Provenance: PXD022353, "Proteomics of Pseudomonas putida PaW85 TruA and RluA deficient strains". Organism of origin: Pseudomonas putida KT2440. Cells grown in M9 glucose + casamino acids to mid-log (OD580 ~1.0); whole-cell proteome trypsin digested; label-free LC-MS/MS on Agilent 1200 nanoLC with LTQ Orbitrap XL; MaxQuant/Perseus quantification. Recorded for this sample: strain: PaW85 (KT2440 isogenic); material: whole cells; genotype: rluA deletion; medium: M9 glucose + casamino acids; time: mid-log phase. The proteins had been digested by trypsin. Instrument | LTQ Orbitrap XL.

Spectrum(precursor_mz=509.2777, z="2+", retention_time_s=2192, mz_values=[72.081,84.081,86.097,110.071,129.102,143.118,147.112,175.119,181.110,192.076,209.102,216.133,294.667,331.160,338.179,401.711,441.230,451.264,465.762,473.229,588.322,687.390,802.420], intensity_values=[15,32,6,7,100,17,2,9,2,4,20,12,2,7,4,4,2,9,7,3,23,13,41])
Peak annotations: 802.420 [y6] | 84.081 [immonium K-NH3] | 588.322 [y4] | 72.081 [immonium V] | 687.390 [y5] | 216.133 [b2] | 451.264 [y3] | 175.119 [y1] | 465.762 [y7²⁺] | 331.160 [b3] | 110.071 [immonium H] | 86.097 [immonium L/I] | 401.711 [y6²⁺] | 338.179 [y2] | 294.667 [y4²⁺]
Suggested sequence: SKDVHLYR
How sure: confident, 99%
Modified residues: none; Chemical formula: C45H72N14O13; Calculated monoisotopic mass: 1016.5403 Da; Precursor error: +0.5 ppm; Intensity explained: 56%; Protein match: 4-hydroxyphenylpyruvate dioxygenase (hpd, Q88HC7); Residues: 44-51; Organism: Pseudomonas putida; Observed mass: 1016.541 Da; Order not fixed by the main ion series: none